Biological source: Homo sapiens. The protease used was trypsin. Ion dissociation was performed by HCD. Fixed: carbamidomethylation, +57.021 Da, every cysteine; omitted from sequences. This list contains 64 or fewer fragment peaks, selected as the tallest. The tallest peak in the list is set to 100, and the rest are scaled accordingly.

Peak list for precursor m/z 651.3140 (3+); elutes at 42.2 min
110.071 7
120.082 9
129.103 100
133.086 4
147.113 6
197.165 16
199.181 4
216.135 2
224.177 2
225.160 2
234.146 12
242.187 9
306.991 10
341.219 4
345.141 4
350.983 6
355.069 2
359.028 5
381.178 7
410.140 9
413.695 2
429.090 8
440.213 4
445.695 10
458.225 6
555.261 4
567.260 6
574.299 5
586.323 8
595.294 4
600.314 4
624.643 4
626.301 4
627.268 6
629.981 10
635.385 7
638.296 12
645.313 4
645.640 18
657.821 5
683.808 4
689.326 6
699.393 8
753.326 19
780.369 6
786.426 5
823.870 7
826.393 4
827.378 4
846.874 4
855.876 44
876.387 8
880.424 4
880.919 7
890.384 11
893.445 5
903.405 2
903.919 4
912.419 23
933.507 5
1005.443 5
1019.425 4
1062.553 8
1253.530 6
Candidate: KIGSAELSFEHDAWM[Oxidation]SK
Certainty: 99%
Chemical formula: C86H130N22O28S | Calculated mass: 1950.9146 Da | Share of listed intensity explained: 76% | Backbone bonds with an ion: 14 of 16 | Protein: Trafficking protein particle complex subunit 11 (TRAPPC11, Q7Z392) | Neutral mass: 1950.920 Da | Residues the ladder does not order: S4-E6
Fragment ions:
110.071 7 H immonium
120.082 9 F immonium
129.103 100 y1-H2O
133.086 4 none
147.113 6 y1
197.165 16 none
199.181 4 none
216.135 2 y2-H2O
224.177 2 b2-H2O
225.160 2 b2-NH3
234.146 12 y2
242.187 9 b2
306.991 10 none
341.219 4 none
345.141 4 int GSAE
350.983 6 none
355.069 2 none
359.028 5 none
381.178 7 y3
410.140 9 none
413.695 2 y7-CH4SO^2
429.090 8 none
440.213 4 none
445.695 10 y7^2
458.225 6 none
555.261 4 none
567.260 6 y4
574.299 5 y5-CH4SO
586.323 8 b6
595.294 4 none
600.314 4 b11^2
624.643 4 none
626.301 4 none
627.268 6 y10^2
629.981 10 precursor-CH4SO^3
635.385 7 none
638.296 12 y5
645.313 4 precursor-H2O^3
645.640 18 precursor-NH3^3
657.821 5 b12^2
683.808 4 y11^2
689.326 6 y6-CH4SO
699.393 8 b7
753.326 19 y6
780.369 6 none
786.426 5 b8
823.870 7 none
826.393 4 none
827.378 4 y14^2
846.874 4 y15-H2O^2
855.876 44 y15^2
876.387 8 none
880.424 4 y16-CH4SO^2
880.919 7 y16-CH4SO^2 iso1
890.384 11 y7
893.445 5 none
903.405 2 b16^2
903.919 4 y16-NH3^2
912.419 23 y16^2
933.507 5 b9
1005.443 5 none
1019.425 4 y8
1062.553 8 b10
1253.530 6 y10